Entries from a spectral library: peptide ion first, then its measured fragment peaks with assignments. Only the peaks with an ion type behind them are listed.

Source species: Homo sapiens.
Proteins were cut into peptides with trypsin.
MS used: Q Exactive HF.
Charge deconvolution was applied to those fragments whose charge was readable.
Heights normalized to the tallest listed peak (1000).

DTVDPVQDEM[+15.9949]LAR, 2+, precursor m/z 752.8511
BEGIN PEAKS
175.118 | 283 [y1]
189.086 | 490 [a2]
199.071 | 251 [b2-H2O]
217.081 | 559 [b2]
246.155 | 84 [y2]
298.139 | 243 [b3-H2O]
390.168 | 682 [internal EM[+15.9949]L]
571.321 | 96 [y5-CH4SO]
635.310 | 184 [y5]
686.348 | 164 [y6-CH4SO]
750.338 | 218 [y6]
814.399 | 333 [y7-CH4SO]
878.401 | 534 [y7]
977.480 | 106 [y8]
1010.521 | 1000 [y9-CH4SO]
1074.529 | 903 [y9]
1189.545 | 160 [y10]
END PEAKS
Estimated confidence: very strong